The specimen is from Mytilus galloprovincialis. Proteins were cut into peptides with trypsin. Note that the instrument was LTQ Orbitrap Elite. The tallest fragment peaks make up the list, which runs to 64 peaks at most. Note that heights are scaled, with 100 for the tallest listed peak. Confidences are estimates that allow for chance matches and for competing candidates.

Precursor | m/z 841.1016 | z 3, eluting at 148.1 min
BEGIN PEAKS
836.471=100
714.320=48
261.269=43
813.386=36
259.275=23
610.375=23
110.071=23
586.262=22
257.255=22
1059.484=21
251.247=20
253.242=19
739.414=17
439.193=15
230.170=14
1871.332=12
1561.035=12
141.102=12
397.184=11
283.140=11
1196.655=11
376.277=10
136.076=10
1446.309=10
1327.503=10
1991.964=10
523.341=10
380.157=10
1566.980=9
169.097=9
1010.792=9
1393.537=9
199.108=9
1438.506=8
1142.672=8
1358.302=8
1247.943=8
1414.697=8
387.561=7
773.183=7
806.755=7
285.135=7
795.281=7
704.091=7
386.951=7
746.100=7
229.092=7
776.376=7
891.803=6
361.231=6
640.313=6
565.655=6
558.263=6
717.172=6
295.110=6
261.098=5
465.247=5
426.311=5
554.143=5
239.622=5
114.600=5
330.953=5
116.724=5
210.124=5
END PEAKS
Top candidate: SDVHFQVYTVPANNLPESFK(+229.16)
Posterior probability: 90%
Theoretical neutral mass: 2520.2852 Da; Error: -0.9 ppm; Share of listed intensity explained: 50%; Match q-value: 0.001; Observed mass: 2520.283 Da; Residues whose order the peaks leave open: S1-H4, Y8-L15
Annotation: 836.471 -> y5; 714.320 -> b6; 813.386 -> b7; 610.375 -> y3; 110.071 -> immonium H; 586.262 -> b5; 1059.484 -> b9-H2O; 739.414 -> y4; 439.193 -> b4; 230.170 -> cleaved tag; 141.102 -> PA-CO internal; 397.184 -> PANN internal; 283.140 -> PAN internal; 376.277 -> y1; 136.076 -> immonium Y; 523.341 -> y2; 169.097 -> PA internal; 285.135 -> HF internal; 229.092 -> NN internal; 558.263 -> a5